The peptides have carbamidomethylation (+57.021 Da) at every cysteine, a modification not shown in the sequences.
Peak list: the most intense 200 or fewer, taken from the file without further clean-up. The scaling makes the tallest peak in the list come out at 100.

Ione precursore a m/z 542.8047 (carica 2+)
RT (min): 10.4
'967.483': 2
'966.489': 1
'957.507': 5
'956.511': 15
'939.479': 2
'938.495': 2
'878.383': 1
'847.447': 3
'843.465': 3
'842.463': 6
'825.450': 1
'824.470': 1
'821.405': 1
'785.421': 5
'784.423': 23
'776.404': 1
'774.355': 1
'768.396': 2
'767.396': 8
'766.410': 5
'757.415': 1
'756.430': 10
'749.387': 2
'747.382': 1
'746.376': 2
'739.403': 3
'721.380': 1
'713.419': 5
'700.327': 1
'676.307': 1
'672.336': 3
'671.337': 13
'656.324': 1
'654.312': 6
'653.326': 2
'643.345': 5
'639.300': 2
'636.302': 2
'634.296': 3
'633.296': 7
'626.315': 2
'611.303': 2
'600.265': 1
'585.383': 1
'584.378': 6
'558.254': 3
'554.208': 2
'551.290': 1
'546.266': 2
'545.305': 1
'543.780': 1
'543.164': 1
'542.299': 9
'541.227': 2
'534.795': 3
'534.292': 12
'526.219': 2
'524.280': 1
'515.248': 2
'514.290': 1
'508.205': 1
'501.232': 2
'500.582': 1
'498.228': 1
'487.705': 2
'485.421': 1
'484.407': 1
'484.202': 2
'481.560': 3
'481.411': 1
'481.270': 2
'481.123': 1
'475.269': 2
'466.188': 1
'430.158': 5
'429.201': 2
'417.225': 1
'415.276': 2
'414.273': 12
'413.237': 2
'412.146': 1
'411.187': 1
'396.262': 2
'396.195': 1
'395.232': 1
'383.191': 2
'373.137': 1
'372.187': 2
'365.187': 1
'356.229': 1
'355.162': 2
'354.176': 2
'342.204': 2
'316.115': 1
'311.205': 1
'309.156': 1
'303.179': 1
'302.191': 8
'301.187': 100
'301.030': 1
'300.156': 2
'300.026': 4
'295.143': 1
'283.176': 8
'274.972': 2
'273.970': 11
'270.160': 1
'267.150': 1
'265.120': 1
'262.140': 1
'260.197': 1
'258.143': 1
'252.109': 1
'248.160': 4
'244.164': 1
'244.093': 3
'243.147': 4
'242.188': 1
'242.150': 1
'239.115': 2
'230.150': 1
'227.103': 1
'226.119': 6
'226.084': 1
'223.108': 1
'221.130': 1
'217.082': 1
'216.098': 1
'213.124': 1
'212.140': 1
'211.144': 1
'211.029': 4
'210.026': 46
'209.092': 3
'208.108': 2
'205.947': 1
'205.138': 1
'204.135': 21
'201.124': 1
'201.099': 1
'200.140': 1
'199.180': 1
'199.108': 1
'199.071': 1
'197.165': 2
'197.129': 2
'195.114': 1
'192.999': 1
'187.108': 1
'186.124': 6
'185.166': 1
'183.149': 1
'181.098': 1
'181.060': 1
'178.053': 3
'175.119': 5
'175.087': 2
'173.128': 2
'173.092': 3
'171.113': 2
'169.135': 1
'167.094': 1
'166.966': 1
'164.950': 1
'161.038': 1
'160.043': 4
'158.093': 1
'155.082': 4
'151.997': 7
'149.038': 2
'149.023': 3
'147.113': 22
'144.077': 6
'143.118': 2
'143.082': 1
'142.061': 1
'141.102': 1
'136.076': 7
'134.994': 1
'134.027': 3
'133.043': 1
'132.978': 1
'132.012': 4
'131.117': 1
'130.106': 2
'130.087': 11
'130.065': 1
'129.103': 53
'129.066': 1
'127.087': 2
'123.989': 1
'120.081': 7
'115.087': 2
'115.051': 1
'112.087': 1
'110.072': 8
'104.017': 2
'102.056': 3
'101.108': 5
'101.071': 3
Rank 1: KNEEGILPGK (secure, 99%)
Theoretical neutral mass: 1083.5924 Da
Matched intensity: 61%
Species: Plasmodium falciparum
Measured neutral mass: 1083.595 Da
Order taken from the database: none
Marked peaks:
- a1, 101.108
- E immonium, 102.056
- internal-PG-CO, 127.087
- y1-H2O, 129.103
- y1-NH3, 130.087
- y1-H2O M+1, 130.106
- internal-GI-CO, 143.118
- y1, 147.113
- internal-PG, 155.082
- internal-GI, 171.113
- internal-LP-CO, 183.149
- y2-H2O, 186.124
- y2-NH3, 187.108
- y2, 204.135
- y2 M+1, 205.138
- internal-LP, 211.144
- internal-NE-CO, 216.098
- internal-NE-H2O, 226.084
- b2-NH3, 226.119
- b2, 243.147
- internal-NE, 244.093
- y3-H2O, 283.176
- internal-EGI, 300.156
- y3, 301.187
- y3 M+1, 302.191
- internal-EEG, 316.115
- b3-H2O, 354.176
- b3-NH3, 355.162
- b3, 372.187
- internal-NEE, 373.137
- y4-H2O, 396.262
- y4, 414.273
- y4 M+1, 415.276
- internal-EEGI, 429.201
- internal-NEEG, 430.158
- b4-NH3, 484.202
- b4, 501.232
- prec-NH3++, 534.292
- prec-NH3++ M+1, 534.795
- b5, 558.254
- y6, 584.378
- y6 M+1, 585.383
- a6, 643.345
- b6-H2O, 653.326
- b6-NH3, 654.312
- b6, 671.337
- b6 M+1, 672.336
- y7, 713.419
- a7, 756.430
- b7-H2O, 766.410
- b7-NH3, 767.396
- b7-NH3 M+1, 768.396
- b7, 784.423
- b7 M+1, 785.421
- y8, 842.463
- y8 M+1, 843.465
- b9, 938.495
- y9-NH3, 939.479
- y9, 956.511
- y9 M+1, 957.507

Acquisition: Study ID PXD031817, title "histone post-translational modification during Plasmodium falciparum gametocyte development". The sample material stems from Plasmodium falciparum 3D7. Recorded for this sample: strain: 3D7; material: gametocytes; extract: acid-extracted histones, in-gel digest. Enzymatic digestion was performed using trypsin. The experiment used Q Exactive Plus as its mass spectrometer.